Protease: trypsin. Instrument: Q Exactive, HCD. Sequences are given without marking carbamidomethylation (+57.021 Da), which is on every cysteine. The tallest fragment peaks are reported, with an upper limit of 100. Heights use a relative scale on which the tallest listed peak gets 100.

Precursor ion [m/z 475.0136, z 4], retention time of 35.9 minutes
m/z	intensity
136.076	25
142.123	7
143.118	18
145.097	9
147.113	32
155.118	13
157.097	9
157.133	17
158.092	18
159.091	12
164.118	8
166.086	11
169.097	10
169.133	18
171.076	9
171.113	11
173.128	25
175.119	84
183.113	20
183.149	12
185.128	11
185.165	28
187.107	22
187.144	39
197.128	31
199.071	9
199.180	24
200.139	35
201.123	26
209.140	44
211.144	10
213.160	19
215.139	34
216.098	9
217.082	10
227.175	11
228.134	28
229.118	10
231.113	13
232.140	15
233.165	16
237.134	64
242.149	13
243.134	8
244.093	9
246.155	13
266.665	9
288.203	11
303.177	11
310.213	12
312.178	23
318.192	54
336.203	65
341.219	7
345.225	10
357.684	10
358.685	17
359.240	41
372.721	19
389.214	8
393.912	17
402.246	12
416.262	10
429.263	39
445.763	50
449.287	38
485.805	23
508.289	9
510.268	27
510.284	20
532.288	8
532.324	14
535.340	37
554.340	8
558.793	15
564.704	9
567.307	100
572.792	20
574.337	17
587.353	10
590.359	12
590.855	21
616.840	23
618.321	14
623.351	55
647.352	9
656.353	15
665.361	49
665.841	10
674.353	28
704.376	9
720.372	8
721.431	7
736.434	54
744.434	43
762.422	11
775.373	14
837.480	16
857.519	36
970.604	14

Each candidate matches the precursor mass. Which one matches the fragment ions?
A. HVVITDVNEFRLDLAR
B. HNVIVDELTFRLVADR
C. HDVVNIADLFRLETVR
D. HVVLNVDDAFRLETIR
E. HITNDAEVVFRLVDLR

A
Compare the matched b and y ions: 13 for A, 1 for B, 1 for C, 7 for D and 2 for E.

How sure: very high
Fragment assignments: y9++ = 567.307, y1 = 175.119, b3 = 336.203, b2 = 237.134, b3-H2O = 318.192, y7++ = 445.763, b6 = 665.361, a2 = 209.140, y3 = 359.240, b4 = 449.287, y11++ = 674.353, y10++ = 616.840, y8++ = 510.284, y1-NH3 = 158.092, y9-NH3++ = 558.793, b5-H2O = 532.324, y2 = 246.155, y5 = 587.353, y11-NH3++ = 665.841, b6-H2O = 647.352, b5-H2O++ = 266.665, internal-FRLD = 532.288